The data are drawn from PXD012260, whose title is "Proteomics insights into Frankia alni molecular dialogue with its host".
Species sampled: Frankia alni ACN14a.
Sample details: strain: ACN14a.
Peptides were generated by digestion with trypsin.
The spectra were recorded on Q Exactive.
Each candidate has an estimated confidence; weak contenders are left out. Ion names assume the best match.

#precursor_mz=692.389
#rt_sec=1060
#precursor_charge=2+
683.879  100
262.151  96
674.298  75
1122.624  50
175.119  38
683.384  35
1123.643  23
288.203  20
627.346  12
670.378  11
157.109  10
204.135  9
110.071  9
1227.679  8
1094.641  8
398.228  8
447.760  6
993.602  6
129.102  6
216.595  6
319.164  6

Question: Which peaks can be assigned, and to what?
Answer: 110.07 is H immonium, 157.11 is y1-H2O, 175.12 is y1, 262.15 is y2, 398.23 is b7^2+, 447.76 is b8^2+, 670.38 is y6-H2O, 683.38 is precursor-H2O^2+, 683.88 is precursor-NH3^2+, 993.60 is b9, 1122.62 is b10, 1227.68 is y11

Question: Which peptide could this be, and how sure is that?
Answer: RTSHITVVVESR
Conf.: very high

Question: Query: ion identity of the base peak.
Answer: Peak m/z 683.879 -> precursor-NH3^2+: the whole peptide after loss of ammonia.

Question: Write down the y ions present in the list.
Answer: y1, y2 and y11.